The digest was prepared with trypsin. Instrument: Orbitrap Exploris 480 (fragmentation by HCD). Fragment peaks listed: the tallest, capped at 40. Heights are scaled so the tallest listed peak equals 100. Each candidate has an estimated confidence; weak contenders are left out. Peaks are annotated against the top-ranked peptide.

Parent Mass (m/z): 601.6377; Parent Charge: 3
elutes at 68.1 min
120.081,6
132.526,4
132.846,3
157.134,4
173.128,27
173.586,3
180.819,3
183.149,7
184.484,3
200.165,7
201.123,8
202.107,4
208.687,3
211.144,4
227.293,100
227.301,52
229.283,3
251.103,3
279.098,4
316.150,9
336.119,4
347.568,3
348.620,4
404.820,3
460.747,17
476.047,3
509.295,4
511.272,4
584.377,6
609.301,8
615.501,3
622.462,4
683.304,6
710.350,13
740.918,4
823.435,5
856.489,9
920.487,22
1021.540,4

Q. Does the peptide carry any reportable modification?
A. Affirmative: oxidation on M13.

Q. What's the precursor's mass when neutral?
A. By the relation M = (m/z − 1.00728) × 3, M is 1801.891 Da.

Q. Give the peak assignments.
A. y5 (609.301), y6 (710.350), y7 (823.435), y8 (920.487), y8^2+ (460.747), y9 (1021.540), y9^2+ (511.272), b2 (201.123), b3 (316.150), b6 (683.304), y8-CH4SO (856.489), a2 (173.128), int(DYG) (336.119), imm(F) (120.081)

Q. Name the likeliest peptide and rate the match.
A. SLDYGFVTPLTSM[+15.9949]SIR
Certainty: 0.99